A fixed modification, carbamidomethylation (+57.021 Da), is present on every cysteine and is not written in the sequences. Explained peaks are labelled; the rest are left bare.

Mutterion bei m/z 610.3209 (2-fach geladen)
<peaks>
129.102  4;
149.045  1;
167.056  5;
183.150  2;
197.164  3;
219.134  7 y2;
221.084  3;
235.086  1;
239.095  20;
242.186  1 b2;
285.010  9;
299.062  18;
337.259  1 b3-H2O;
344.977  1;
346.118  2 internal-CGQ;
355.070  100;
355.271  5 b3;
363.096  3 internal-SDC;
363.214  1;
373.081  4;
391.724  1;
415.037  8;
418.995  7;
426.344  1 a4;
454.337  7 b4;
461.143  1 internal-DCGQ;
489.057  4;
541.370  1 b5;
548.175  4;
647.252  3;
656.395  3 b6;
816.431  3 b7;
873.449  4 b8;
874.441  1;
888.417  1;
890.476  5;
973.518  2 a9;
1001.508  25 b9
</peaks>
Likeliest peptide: KIIVSDCGQLS [very high]
Precursor mass error: -0.5 ppm | Bond coverage: 8 of 10 | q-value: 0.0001 | Organism: Trichoplusia ni | Measured neutral mass: 1218.627 Da

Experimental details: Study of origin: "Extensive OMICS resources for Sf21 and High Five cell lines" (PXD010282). Species in the dataset: Spodoptera frugiperda and Trichoplusia ni. Recorded for this sample: strain: High Five; material: cells; extract: tryptic peptides, high pH reversed-phase prefractionated; method: MaxQuant Andromeda peak list, HCD FTMS. For digestion, trypsin was used. Fragment m/z values are singly charged equivalents where a charge could be assigned, and as recorded otherwise.